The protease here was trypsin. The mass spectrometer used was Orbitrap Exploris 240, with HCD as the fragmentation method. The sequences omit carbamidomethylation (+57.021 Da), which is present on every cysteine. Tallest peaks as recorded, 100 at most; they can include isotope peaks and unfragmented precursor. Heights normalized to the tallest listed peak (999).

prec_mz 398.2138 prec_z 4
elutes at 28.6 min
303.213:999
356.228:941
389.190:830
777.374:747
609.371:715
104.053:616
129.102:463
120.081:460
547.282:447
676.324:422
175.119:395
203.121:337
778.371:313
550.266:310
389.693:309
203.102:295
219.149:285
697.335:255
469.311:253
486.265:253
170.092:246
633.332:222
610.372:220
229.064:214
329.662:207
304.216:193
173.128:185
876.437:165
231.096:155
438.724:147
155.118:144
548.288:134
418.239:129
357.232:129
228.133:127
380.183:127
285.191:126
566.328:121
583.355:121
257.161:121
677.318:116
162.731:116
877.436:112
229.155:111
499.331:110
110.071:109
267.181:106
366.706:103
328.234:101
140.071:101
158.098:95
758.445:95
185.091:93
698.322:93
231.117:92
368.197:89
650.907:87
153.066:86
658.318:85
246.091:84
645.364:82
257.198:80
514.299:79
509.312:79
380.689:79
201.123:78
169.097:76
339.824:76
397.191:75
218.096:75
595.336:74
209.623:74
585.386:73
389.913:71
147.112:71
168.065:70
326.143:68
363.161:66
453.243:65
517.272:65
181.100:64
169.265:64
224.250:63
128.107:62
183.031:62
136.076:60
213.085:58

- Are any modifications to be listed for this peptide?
  The answer is no.

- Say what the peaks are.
  175.119 y1 +R
303.213 y2 +K
418.239 y3 +D
209.623 y3 2+
547.282 y4 +E
676.324 y5 +E
777.374 y6 +T
389.190 y6 2+
876.437 y7 +V
438.724 y7 2+
285.191 b3 +KGV
356.228 b4 +A
469.311 b5 +I
583.355 b6 +N
658.318 y5-H2O
329.662 y5-H2O 2+
380.183 y6-H2O 2+
169.097 b2-NH3
267.181 b3-H2O
566.328 b6-NH3
257.198 a3
328.234 a4
173.128 int(VT-CO)
201.123 int(VT)
203.102 int(TE-CO)
203.121 int(MV-CO)
213.085 int(TE-H2O)
218.096 int(NM-CO)
228.133 int(IN)
231.096 int(TE)
231.117 int(MV)
246.091 int(NM)
104.053 immonium M
304.216 y2 iso1
357.232 b4 iso1
389.693 y6 2+ iso1
548.288 y4 iso1
778.371 y6 iso1
877.436 y7 iso1

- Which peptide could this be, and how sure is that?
  KGVAINMVTEEDKR 0.99

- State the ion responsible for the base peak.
  m/z 303.213 is labelled y2, which refers to the last 2 residues (KR), charge 1+.

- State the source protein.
  Eukaryotic initiation factor 4A-I (EIF4A1, P60842), residues 369 to 382.

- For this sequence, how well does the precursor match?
  The m/z should be 398.2133 in theory, so the error is +1.1 ppm.

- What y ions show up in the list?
  y1, y2, y3, y4, y5, y6 and y7.